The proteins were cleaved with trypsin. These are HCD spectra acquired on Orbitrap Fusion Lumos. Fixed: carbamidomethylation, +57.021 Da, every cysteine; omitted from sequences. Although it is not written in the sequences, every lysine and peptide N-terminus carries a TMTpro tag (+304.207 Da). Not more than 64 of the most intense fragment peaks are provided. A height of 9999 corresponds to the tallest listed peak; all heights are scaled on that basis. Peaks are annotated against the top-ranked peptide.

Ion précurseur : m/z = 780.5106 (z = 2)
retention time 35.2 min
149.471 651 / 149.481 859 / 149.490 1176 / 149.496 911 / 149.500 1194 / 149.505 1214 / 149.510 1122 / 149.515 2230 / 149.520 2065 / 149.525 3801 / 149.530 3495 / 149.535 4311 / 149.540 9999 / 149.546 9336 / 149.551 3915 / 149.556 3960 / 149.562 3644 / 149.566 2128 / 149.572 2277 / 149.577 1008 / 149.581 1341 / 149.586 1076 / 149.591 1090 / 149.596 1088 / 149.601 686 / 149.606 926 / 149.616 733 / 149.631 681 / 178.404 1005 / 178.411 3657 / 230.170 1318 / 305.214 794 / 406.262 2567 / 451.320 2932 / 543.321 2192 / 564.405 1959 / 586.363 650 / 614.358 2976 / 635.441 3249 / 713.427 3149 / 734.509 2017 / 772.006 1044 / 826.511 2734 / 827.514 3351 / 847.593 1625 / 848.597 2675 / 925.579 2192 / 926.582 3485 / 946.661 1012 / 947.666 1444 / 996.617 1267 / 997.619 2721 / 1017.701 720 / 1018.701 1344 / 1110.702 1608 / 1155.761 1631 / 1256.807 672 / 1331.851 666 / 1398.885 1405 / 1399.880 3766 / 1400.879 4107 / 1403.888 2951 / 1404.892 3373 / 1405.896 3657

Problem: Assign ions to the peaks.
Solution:
y1 +K: 451.320
y2 +L: 564.405
y3 +A: 635.441
y4 +V: 734.509
y5 +L: 847.593
y6 +V: 946.661
y7 +A: 1017.701
b1 +T: 406.262
b2 +H: 543.321
b3 +A: 614.358
b4 +V: 713.427
b5 +L: 826.511
b6 +V: 925.579
b7 +A: 996.617
a3: 586.363
tag ion: 305.214

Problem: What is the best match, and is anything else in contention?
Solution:
- THAVLVALK, 0.99

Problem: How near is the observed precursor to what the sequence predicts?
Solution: We calculate m/z 780.5101, so the error is +0.7 ppm.

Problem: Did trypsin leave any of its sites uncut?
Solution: Count: 0.